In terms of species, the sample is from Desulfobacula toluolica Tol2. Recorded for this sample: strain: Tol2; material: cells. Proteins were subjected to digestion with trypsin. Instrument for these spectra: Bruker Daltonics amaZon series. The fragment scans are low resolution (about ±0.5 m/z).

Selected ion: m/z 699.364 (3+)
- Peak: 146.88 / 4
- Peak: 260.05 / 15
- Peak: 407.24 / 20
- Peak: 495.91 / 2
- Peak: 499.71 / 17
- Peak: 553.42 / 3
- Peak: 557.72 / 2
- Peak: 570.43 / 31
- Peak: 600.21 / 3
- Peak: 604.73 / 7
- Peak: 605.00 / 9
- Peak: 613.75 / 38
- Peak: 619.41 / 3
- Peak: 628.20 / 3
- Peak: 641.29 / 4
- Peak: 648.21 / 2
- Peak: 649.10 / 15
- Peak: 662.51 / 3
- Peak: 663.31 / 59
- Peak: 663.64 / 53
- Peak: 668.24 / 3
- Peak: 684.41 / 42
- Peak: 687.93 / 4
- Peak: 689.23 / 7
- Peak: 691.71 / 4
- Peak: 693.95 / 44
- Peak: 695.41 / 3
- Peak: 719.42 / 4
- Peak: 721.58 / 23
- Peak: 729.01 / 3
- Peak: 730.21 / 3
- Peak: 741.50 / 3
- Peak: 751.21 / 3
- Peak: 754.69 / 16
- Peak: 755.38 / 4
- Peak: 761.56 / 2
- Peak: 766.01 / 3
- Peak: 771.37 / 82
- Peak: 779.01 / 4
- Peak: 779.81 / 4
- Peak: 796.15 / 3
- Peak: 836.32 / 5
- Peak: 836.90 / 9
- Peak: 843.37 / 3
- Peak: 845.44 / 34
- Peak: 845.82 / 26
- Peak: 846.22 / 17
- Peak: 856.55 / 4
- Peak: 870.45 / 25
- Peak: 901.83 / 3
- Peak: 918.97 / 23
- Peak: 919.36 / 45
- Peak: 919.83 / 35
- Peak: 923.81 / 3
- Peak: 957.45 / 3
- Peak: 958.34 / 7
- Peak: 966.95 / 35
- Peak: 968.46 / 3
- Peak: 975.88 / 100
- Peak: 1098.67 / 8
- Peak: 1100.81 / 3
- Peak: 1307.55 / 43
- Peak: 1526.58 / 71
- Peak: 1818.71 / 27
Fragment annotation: {"260.05": "y_2 +LK", "407.24": "y_3 +F", "570.43": "y_4 +Y", "684.41": "y_5 +N", "771.37": "y_6 +S", "870.45": "y_7 +V", "1098.67": "y_9 +DL", "628.20": "y_11++ +GV", "691.71": "y_12++ +Q", "923.81": "y_17++", "499.71": "b_10++", "613.75": "b_12++ +DL", "663.31": "b_13++ +V", "1526.58": "b_15 +SN", "845.44": "b_16++ +Y", "919.36": "b_17++ +F", "975.88": "b_18++ +L", "553.42": "y_4-NH3", "605.00": "b_12-H2O++", "1818.71": "b_17-H2O", "836.90": "b_16-NH3++ or b_16-H2O++", "966.95": "b_18-H2O++ or b_18-NH3++"}
Peptide: HIGTSFAQGVDLVSNYFLK, 0.99
Taxon: Desulfobacula toluolica | Order not shown by the fragments: H1-I2, G3-A7, G9-V10, D11-L12